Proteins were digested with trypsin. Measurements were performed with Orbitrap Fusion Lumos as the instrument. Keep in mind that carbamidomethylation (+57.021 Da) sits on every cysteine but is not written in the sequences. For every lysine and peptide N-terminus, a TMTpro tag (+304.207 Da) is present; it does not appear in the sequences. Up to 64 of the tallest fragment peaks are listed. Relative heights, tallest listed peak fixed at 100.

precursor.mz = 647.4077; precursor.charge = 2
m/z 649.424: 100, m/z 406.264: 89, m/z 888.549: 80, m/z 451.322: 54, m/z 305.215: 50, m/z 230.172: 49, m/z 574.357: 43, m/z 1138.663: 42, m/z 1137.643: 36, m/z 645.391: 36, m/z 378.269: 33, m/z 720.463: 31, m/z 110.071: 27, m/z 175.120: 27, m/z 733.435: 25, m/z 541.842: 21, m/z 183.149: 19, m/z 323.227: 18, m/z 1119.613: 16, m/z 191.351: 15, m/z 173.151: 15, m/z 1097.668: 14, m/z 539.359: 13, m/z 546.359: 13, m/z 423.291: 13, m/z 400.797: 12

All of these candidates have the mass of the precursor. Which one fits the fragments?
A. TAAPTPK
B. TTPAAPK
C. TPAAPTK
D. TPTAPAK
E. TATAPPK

C - TPAAPTK. b and y ions matched: 5 for A, 3 for B, 7 for C, 3 for D and 3 for E.

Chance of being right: 85%
Assignments: y1 +K (451.322), y3 +PT (649.424), y4 +A (720.463), y6 +PA (888.549), b1 +T (406.264), b3 +PA (574.357), b4 +A (645.391), a1 (378.269), a3 (546.359), cleaved tag (305.215)